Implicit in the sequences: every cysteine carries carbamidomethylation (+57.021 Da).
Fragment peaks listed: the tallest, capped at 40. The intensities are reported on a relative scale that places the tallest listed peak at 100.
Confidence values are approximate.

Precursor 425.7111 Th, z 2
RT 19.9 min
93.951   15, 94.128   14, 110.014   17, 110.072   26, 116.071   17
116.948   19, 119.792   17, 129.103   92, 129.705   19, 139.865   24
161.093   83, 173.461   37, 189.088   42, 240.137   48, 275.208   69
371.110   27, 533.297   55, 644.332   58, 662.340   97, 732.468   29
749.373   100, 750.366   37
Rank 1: TSEEEKK [confident]
Theoretical neutral mass: 849.4080 Da | Intensity explained: 63% | Observed mass: 849.408 Da
Peaks accounted for: 749.373 y6, 662.340 y5, 129.103 y1-H2O, 161.093 a2, 275.208 y2, 644.332 y5-H2O, 533.297 y4, 189.088 b2

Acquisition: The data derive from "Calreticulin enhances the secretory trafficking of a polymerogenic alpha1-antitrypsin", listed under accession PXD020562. This sample is of Homo sapiens origin. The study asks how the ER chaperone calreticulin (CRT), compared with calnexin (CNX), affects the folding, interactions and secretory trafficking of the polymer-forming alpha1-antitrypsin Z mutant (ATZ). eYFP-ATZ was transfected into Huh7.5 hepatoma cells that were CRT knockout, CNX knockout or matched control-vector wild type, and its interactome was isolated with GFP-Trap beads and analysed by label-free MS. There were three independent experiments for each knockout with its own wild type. Sample details: strain: Huh7.5; material: hepatoma cells; treatment: transfected with eYFP-ATZ; extract: GFP-Trap pull-down of eYFP-ATZ. Digest: trypsin. Fragmentation method: HCD.